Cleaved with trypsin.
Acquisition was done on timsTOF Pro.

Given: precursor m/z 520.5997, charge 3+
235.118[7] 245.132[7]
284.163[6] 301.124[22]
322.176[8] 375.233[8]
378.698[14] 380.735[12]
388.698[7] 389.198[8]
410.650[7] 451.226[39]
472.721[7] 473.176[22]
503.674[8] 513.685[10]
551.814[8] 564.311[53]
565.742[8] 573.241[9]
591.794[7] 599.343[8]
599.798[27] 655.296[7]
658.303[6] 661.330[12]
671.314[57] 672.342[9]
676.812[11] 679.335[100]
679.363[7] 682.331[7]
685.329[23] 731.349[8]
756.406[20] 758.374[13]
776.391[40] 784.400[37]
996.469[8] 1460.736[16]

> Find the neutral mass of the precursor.
First m/z − 1.00728, then × 3: 1558.777 Da.

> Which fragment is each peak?
451.226: y3, 564.311: y4, 679.335: y5, 776.391: y6, 388.698: y6++, 599.798: y10++, 1460.736: y12, 671.314: b6, 784.400: b7, 996.469: b9, 661.330: y5-H2O, 758.374: y6-H2O, 473.176: int YHGD

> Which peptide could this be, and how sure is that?
VVYHGDLPDLFRE, 99%

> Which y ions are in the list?
y3, y4, y5, y6, y10 and y12.

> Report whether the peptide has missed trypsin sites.
The number of missed sites is 1: after R12.

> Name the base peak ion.
Assignment for m/z 679.335: y5, i.e. the last 5 residues (DLFRE), charge 1+.